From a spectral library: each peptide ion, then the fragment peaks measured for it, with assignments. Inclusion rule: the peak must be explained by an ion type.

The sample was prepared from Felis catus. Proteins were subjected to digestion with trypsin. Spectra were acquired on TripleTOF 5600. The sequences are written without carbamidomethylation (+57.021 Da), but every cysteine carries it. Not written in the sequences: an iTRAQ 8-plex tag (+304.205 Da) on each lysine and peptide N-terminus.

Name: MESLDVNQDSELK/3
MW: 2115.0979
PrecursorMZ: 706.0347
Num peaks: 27
173.128 3 internal SL-CO
187.109 6 internal DV-CO
199.069 5 internal ES-H2O
201.122 3 internal SL
215.103 4 internal DV
217.083 6 internal ES
243.110 7 internal NQ
244.094 5 internal QD
305.211 12 intact tag
316.151 5 internal SLD
408.258 5 a1
436.251 26 b1
451.315 62 y1
564.402 19 y2
565.297 25 b2
624.340 3 a3
634.312 12 b3-H2O
652.323 25 b3
693.445 7 y3
737.414 4 a4
747.393 7 b4-H2O
765.418 6 b4
780.486 9 y4
880.434 100 b5
895.499 11 y5
979.504 12 b6
1093.552 8 b7
Match confidence: 0.99